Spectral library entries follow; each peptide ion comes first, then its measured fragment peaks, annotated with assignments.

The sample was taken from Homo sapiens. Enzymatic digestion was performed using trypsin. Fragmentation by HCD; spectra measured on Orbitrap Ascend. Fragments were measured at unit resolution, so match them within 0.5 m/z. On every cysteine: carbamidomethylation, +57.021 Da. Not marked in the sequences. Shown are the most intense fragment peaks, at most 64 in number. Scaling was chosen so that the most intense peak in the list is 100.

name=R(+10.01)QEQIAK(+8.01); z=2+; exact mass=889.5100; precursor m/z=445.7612
          peak       Peak m/z  INTENSITY (%)          label
             1         129.09             32
             2         130.09             10
             3         136.03              9
             4         137.12             49       y(1)-H2O
             5         155.13             30           y(1)
             6         167.06             16
             7         175.18             20
             8         184.90             16
             9         212.02             13
            10         225.01             10
            11         226.16             17           y(2)
            12         240.00             14
            13         276.43             10
            14         295.19             20           b(2)
            15         298.20              9
            16         312.21             10
            17         325.05             10
            18         326.07             20
            19         337.29             10
            20         340.94             12
            21         342.04             42
            22         348.06             37
            23         352.15              9
            24         356.75             20
            25         359.16             23
            26         360.06            100
            27         363.15             11
            28         371.55             12
            29         372.83             13
            30         374.46             11
            31         378.85              9
            32         380.50             11
            33         386.50             17
            34         392.95             17
            35         395.00             12
            36         396.11              9
            37         405.86             12
            38         412.26             10
            39         414.40             17
            40         415.23             14
            41         418.45              9
            42         424.20             17           b(3)
            43         425.07             12
            44         427.93             21
            45         436.89             14 precursor-H2O++
            46         441.25             15
            47         495.99              9
            48         534.27             10       b(4)-H2O
            49         552.27             93           b(4)
            50         581.17             11
            51         588.36             12
            52         596.39             10           y(5)
            53         629.53              9
            54         633.46             13
            55         634.38             22
            56         637.35             54
            57         647.32             10       b(5)-H2O
            58         661.33             12
            59         665.45             35           b(5)
            60         690.27             10
            61         705.25             14
            62         708.38             24
            63         712.37             84
            64         736.39             33           b(6)
$$$$
Confidence in the match: 0.99

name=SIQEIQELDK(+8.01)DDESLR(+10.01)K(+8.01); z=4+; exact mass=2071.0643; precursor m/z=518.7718
          peak       Peak m/z  INTENSITY (%)          label
             1         173.07             94           a(2)
             2         185.06             17
             3         201.09             12           b(2)
             4         207.07             46
             5         208.05             15
             6         212.10             10
             7         215.17             10
             8         235.08             47
             9         236.06             17
            10         239.99             11
            11         261.10             10
            12         325.94             10         y(5)++
            13         344.91             62
            14         371.18             15
            15         401.73             29
            16         452.30             10
            17         464.27             15
            18         466.11             12
            19         478.31             20
            20         483.35             12
            21         489.25             11
            22         495.33             36
            23         499.64             12
            24         508.54             16
            25         509.62             21
            26         521.28             26           y(4)
            27         528.25             11
            28         566.19             13
            29         567.22             11
            30         573.22             24
            31         591.29             17
            32         610.36             14
            33         612.33             21
            34         613.18             16
            35         615.37             21
            36         616.45             32
            37         618.72            100
            38         622.20             11
            39         623.01             26        y(10)++
            40         634.33             10
            41         636.62             11
            42         650.43             20           y(5)
            43         677.60             12
            44         678.43             25
            45         687.34             39        y(11)++
            46         688.47             91
            47         689.45             96
            48         694.36             28
            49         698.40             11
            50         734.18             13
            51         742.64             45
            52         743.30             15
            53         744.46             18
            54         751.25             29
            55         765.47             12           y(6)
            56         790.35             11
            57         801.51             14
            58         802.48             28
            59         807.82             26
            60         808.49             15
            61         873.61             10
            62         880.51             39           y(7)
            63         903.49             13
            64         921.50             11
$$$$
Confidence in the match: 0.99